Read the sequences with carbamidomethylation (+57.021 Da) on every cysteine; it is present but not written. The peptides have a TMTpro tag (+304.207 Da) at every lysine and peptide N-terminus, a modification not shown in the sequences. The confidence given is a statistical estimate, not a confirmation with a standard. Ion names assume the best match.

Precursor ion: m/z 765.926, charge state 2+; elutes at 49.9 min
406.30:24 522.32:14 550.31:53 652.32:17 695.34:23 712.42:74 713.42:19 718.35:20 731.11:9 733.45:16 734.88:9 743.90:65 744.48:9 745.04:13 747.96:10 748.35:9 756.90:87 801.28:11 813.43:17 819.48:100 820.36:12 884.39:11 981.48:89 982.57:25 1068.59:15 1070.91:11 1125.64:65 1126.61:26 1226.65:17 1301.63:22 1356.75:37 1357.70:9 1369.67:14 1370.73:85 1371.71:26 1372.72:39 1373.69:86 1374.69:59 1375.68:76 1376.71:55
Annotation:
712.42: y6
813.43: y7
884.39: y8
981.48: y9
1068.59: y10
1125.64: y11
406.30: b1
550.31: b3
718.35: b5
819.48: b6
1356.75: b11
695.34: y6-NH3
522.32: a3
756.90: precursor-H2O²⁺
713.42: y6 iso1
820.36: b6 iso1
982.57: y9 iso1
1357.70: b11 iso1
Suggested sequence: TGSPATPPLTER
Confidence: 99%
Modified residues: only the fixed ones
Molecular formula: C60[13C]7H112N16[15N]2O22
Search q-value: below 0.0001
Protein: Transcriptional regulator, TetR family (KY5_2384, A0A291Q721)
Protein positions: 7-18
Organism: Streptomyces formicae
Measured neutral mass: 1529.837 Da
Residues whose order the peaks leave open: P7-E11

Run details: The sample was obtained from Streptomyces formicae. The sample: material: whole-cell biomass; medium: SFM agar; time: 5 days growth. Enzyme used for proteolysis: trypsin. Mass spectrometer Orbitrap Eclipse, fragmentation CID. MS2 resolution: low (0.5 m/z tolerance).